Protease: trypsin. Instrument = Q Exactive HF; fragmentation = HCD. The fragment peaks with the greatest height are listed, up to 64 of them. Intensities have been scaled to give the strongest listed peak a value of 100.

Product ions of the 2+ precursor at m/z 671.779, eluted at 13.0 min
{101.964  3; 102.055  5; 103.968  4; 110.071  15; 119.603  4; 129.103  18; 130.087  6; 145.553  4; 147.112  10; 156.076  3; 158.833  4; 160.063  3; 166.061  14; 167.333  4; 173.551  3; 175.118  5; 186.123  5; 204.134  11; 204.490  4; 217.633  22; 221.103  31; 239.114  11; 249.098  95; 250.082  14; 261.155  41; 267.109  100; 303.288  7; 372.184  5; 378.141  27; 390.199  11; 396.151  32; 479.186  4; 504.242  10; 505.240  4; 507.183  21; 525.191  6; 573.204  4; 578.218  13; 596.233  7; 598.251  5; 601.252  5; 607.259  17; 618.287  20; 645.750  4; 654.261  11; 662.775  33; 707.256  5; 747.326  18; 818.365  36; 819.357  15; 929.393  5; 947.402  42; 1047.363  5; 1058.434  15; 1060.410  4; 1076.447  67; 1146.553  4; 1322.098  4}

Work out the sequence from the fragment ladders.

Precursor: m/z 671.779; charge: 2+; neutral mass: 1341.543 Da.

y ladder from the C-terminus, baseline water + proton = 19.018:
y1 147.112: +128.094 = K
y2 204.134: +57.022 = G
y3 261.155: +57.021 = G
y4 390.199: +129.044 = E
y5 504.242: +114.043 = N
y6 618.287: +114.045 = N
y7 747.326: +129.039 = E
y8 818.365: +71.039 = A
y9 947.402: +129.037 = E
y10 1076.447: +129.045 = E
Step from the last y ion to MH+: 266.10 = a mass that would fit E + H

Series: b; read from: N-terminus; start: a proton (1.007):
b2 267.109: +266.102 = a mass that would fit E + H
b3 396.151: +129.042 = E
b4 525.191: +129.040 = E
b5 596.233: +71.042 = A

Putting the steps together: [gap 266.102]EEAENNEGGK. This is not a full sequence.

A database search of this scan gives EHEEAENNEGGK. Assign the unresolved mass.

266.102: EH, 266.102 by calculation
The peptide's calculated mass is 1341.543 Da.

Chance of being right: 99%
Assignments: 102.055 -> a1, 110.071 -> imm(H), 129.103 -> y1-H2O, 130.087 -> y1-NH3, 147.112 -> y1, 186.123 -> y2-H2O, 204.134 -> y2, 239.114 -> a2, 249.098 -> b2-H2O, 261.155 -> y3, 267.109 -> b2, 372.184 -> y4-H2O, 378.141 -> b3-H2O, 390.199 -> y4, 396.151 -> b3, 504.242 -> y5, 507.183 -> b4-H2O, 525.191 -> b4, 578.218 -> b5-H2O, 596.233 -> b5, 598.251 -> y11-H2O++, 601.252 -> y6-NH3, 607.259 -> y11++, 618.287 -> y6, 662.775 -> parent-H2O++, 707.256 -> b6-H2O, 747.326 -> y7, 818.365 -> y8, 929.393 -> y9-H2O, 947.402 -> y9, 1058.434 -> y10-H2O, 1076.447 -> y10